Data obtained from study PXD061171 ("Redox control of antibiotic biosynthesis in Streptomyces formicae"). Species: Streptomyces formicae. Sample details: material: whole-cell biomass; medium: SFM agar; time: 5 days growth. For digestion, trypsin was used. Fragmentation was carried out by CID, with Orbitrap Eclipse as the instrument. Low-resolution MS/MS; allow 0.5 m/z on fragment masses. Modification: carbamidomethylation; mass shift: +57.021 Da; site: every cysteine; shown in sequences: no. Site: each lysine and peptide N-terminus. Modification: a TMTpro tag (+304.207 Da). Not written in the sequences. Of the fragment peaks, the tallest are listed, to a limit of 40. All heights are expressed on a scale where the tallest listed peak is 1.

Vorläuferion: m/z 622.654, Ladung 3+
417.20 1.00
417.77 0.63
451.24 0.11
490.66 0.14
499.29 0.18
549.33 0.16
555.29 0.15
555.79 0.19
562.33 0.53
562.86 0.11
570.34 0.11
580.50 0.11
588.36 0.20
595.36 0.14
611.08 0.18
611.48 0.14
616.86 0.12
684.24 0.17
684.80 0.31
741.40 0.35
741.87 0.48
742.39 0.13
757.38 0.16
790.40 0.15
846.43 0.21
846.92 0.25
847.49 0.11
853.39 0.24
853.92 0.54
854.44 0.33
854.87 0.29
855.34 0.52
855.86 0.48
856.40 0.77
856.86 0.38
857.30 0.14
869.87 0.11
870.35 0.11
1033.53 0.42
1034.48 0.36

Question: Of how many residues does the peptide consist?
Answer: Residue count: 12.

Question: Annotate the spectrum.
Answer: 499.29 (y4) | 757.38 (y6) | 1033.53 (y8) | 417.20 (b4++) | 555.29 (b6++) | 684.80 (b8++) | 741.40 (b9++) | 846.43 (b11++) | 616.86 (p-H2O+++)

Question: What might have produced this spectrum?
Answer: ARWDFEEENPLR
Probability correct: 0.99

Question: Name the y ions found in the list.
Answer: y4, y6 and y8.

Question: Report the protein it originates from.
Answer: Pup ligase PafA-like protein (KY5_1449c, A0A291Q4P5), residues 46 to 57 (not unique: other genes encoding it, 1).

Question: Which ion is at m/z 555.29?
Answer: m/z 555.29, ion b6++, the first 6 residues (ARWDFE), charge 2+.

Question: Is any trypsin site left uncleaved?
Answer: 1, C-terminal to R2.